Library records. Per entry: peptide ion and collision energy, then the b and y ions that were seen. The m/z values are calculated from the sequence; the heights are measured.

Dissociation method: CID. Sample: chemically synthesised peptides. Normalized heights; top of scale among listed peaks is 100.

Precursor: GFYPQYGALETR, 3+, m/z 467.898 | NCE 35
(175.119;5) <y(1)>
(203.108;2) <y(3)++>
(205.097;22) <b(2)>
(259.650;16) <y(4)++>
(276.167;11) <y(2)>
(295.169;6) <y(5)++>
(323.680;18) <y(6)++>
(368.160;43) <b(3)>
(405.209;97) <y(3)>
(517.767;69) <y(9)++>
(518.293;97) <y(4)>
(589.330;22) <y(5)>
(593.272;21) <b(5)>
(599.299;100) <y(10)++>
(646.352;18) <y(6)>
(672.833;1) <y(11)++>
(756.335;11) <b(6)>
(809.415;3) <y(7)>
(813.357;7) <b(7)>
(884.394;26) <b(8)>

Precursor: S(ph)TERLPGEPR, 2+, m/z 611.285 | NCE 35
(175.119;2) <y(1)>
(272.172;100) <y(2)>
(398.096;4) <b(3)>
(412.741;18) <y(7)++>
(458.236;1) <y(4)>
(477.262;12) <y(8)++>
(527.786;56) <y(9)++>
(554.197;44) <b(4)>
(555.289;30) <y(5)>
(667.281;18) <b(5)>
(668.373;11) <y(6)>
(824.474;4) <y(7)>
(950.398;53) <b(8)>
(1047.451;2) <b(9)>

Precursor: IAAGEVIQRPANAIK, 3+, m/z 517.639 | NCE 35
(185.128;5) <b(2)>
(505.809;2) <y(9)++>
(555.343;3) <y(10)++>
(619.864;2) <y(11)++>
(648.375;7) <y(12)++>
(683.894;100) <y(13)++>
(719.412;21) <y(14)++>

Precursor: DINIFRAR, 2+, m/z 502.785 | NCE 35
(175.119;4) <y(1)>
(229.118;3) <b(2)>
(246.156;2) <y(2)>
(331.708;2) <y(5)++>
(343.161;9) <b(3)>
(380.211;2) <b(6)++>
(388.730;8) <y(6)++>
(402.257;2) <y(3)>
(445.272;100) <y(7)++>
(456.245;2) <b(4)>
(549.326;3) <y(4)>
(662.410;2) <y(5)>
(759.415;12) <b(6)>
(776.453;2) <y(6)>
(830.452;5) <b(7)>

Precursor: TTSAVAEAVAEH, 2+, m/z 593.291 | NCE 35
(203.103;9) <b(2)>
(285.119;5) <y(2)>
(356.156;43) <y(3)>
(361.172;7) <b(4)>
(413.209;1) <y(8)++>
(455.225;29) <y(4)>
(460.240;25) <b(5)>
(492.243;8) <y(10)++>
(526.262;26) <y(5)>
(531.277;12) <b(6)>
(542.767;2) <y(11)++>
(655.305;39) <y(6)>
(660.320;9) <b(7)>
(726.342;100) <y(7)>
(731.357;14) <b(8)>
(825.410;33) <y(8)>
(830.425;28) <b(9)>
(896.447;11) <y(9)>
(901.463;6) <b(10)>
(983.479;50) <y(10)>
(1030.505;3) <b(11)>

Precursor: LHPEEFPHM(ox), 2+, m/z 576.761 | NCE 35
(166.053;3) <y(1)>
(251.150;52) <b(2)>
(303.112;1) <y(2)>
(400.165;4) <y(3)>
(451.689;6) <y(7)++>
(477.246;2) <b(4)>
(494.238;7) <b(8)++>
(520.219;11) <y(8)++>
(547.233;4) <y(4)>
(606.288;2) <b(5)>
(676.276;1) <y(5)>
(753.357;2) <b(6)>
(902.371;100) <y(7)>
(987.468;7) <b(8)>